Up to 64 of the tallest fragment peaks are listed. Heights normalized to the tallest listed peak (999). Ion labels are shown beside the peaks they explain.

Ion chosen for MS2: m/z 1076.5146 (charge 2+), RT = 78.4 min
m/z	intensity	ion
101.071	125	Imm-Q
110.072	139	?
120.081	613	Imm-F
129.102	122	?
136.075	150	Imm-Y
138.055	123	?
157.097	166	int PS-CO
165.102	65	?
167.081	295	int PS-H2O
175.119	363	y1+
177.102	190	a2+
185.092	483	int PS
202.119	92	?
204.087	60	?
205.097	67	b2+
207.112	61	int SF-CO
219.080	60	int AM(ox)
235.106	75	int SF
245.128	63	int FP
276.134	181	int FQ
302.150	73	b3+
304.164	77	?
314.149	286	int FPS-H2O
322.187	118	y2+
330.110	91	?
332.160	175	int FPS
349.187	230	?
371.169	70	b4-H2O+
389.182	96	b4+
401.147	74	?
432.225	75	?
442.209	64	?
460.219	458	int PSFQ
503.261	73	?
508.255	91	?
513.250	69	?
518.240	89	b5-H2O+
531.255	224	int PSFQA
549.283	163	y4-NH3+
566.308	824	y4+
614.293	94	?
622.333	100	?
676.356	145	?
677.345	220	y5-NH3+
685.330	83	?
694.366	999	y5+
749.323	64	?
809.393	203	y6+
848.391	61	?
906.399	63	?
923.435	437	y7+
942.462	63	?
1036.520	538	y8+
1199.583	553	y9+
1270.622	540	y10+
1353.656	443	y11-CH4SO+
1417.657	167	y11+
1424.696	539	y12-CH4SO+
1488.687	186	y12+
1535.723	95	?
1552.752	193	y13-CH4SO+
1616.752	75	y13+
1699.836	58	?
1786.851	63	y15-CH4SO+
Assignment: GFPSFQAM(ox)AYLNDQPFFR
Assignment confidence: 0.90
Competing matches: nothing close
Mass error: +12.2 ppm
Share of listed intensity explained: 82%
Bonds covered: 15 of 17
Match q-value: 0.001

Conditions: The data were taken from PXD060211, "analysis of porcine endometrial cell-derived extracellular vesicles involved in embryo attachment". Organism: Sus scrofa domesticus. The sample: strain: primary endometrial cells; material: extracellular vesicles from cell culture medium; medium: DMEM without fetal bovine serum. The protease used was trypsin. Acquisition instrument: Q Exactive.